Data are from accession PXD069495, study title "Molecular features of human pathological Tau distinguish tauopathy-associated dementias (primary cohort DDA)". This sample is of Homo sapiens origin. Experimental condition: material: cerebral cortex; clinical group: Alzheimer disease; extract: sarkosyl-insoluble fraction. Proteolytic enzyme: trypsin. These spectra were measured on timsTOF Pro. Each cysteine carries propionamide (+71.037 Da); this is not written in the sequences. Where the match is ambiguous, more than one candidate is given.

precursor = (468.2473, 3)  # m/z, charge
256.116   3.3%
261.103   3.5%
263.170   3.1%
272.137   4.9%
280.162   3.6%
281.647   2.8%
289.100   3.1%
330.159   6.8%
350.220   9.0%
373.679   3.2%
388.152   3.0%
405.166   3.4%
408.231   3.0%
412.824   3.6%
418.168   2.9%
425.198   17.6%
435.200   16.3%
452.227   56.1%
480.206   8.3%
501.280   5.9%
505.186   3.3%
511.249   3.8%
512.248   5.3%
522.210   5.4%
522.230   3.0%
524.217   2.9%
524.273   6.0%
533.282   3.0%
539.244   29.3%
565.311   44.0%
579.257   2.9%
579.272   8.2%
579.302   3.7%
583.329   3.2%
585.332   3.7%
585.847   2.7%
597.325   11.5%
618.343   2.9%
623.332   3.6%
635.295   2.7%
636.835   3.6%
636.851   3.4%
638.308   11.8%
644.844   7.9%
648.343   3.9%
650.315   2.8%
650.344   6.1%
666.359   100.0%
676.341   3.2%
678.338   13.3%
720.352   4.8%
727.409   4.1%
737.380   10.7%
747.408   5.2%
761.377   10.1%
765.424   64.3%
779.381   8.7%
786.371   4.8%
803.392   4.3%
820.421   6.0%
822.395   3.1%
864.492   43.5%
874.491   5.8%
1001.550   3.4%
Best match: NCLHVVTLYNR [confident]
PTMs: only the fixed ones; Elemental formula: C61H99N19O17S; Calculated mass: 1401.7187 Da; Explained intensity: 71%; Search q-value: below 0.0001; Protein match: Glycogen phosphorylase, brain form (PYGB, P11216); Residues: 580-590; Precursor neutral mass: 1401.720 Da; Cleavage: one end was not made by the enzyme
Peak identities: 261.10 = a2, 272.14 = y2-NH3, 289.10 = b2, 350.22 = int LHV, 425.20 = int CLH, 435.20 = y3-NH3, 452.23 = y3, 501.28 = y8²⁺, 511.25 = a4, 522.21 = b4-NH3, 539.24 = b4, 565.31 = y4, 638.31 = b5, 644.84 = y10²⁺, 648.34 = y5-H2O, 666.36 = y5, 720.35 = b6-NH3, 737.38 = b6, 747.41 = y6-H2O, 765.42 = y6, 820.42 = b7-H2O, 864.49 = y7, 1001.55 = y8